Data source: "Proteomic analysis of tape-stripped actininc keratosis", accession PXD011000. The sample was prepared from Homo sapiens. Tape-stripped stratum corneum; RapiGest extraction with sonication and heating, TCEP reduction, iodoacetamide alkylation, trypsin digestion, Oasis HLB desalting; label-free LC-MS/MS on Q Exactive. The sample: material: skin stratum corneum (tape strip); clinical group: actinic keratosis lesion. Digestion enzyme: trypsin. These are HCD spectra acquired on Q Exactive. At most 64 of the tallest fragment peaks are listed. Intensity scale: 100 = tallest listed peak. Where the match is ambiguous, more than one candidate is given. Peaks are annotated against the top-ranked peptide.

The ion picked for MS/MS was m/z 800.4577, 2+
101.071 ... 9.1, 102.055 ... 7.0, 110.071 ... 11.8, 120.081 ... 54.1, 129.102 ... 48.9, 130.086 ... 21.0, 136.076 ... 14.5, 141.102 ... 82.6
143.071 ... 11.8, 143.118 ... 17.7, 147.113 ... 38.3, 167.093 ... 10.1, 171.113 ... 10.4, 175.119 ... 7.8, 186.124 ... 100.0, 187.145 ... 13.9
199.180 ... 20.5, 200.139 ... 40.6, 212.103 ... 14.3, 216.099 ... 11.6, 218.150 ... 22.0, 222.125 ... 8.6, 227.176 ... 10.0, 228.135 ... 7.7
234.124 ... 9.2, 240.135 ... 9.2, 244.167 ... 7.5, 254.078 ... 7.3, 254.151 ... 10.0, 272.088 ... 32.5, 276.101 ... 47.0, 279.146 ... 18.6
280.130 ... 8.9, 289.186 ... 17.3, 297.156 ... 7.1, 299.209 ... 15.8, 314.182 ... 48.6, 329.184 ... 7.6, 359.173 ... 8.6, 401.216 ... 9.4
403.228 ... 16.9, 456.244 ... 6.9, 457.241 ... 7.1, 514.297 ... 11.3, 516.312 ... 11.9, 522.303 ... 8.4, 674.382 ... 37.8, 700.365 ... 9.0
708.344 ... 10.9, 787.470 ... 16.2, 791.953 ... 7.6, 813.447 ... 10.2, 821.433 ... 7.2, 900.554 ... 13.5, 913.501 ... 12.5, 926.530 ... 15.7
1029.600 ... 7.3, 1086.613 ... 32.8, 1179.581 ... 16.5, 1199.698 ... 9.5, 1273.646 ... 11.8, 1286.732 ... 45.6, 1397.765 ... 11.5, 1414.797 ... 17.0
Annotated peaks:
147.11  y1
218.15  y2
289.19  y3
403.23  y4
516.31  y5
674.38  y7
787.47  y8
900.55  y9
1029.60  y10
1086.61  y11
1199.70  y12
1286.73  y13
1414.80  y14
186.12  b1
314.18  b2
401.22  b3
514.30  b4
700.37  b6
813.45  b7
926.53  b8
129.10  y1-H2O
130.09  y1-NH3
200.14  y2-H2O
329.18  y7-NH3^2+
1397.77  y14-NH3
297.16  b2-NH3
791.95  prec-NH3^2+
143.12  internal LG-CO
171.11  internal LG
199.18  internal LI-CO
216.10  internal QS
227.18  internal LI
228.14  internal LN
101.07  imm(Q)
102.06  imm(E)
Interpretation: [+57.0215]-KQSLGELIGTLNAAK, 85%
Monoisotopic mass: 1598.8992 Da | Precursor error: +1.0 ppm | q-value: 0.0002 | Taxon: Homo sapiens | Neutral mass: 1598.901 Da